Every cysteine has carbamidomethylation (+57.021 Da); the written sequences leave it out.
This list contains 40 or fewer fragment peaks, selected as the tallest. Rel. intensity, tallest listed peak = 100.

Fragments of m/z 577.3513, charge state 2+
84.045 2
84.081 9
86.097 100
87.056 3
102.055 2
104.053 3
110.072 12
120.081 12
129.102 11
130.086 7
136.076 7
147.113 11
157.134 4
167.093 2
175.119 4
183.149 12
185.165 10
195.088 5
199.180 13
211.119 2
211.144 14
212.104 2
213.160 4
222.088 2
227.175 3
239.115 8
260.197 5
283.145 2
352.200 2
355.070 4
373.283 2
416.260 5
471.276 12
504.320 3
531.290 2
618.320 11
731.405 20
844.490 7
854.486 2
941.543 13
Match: VIPLISDAGLR
Confidence in the match: confident
Theoretical neutral mass: 1152.6867 Da
Backbone bonds with an ion: 7 of 10
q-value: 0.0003
Precursor neutral mass: 1152.688 Da
What each peak is:
imm(L/I)	86.097
y7+	731.405
internal-IP	211.144
y9+	941.543
internal-LI-CO	199.180
internal-IP-CO	183.149
y9++	471.276
y6+	618.320
a2+	185.165
y8+	844.490
y4+	416.260
y1+	175.119
b2+	213.160
internal-LI	227.175
y5+	531.290

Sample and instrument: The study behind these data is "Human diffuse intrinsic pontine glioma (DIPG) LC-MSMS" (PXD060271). Sample source (organism): Homo sapiens. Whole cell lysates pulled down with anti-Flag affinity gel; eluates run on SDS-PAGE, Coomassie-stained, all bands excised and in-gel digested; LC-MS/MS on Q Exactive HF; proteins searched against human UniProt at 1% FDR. Protease used: trypsin. These are HCD spectra acquired on Q Exactive HF.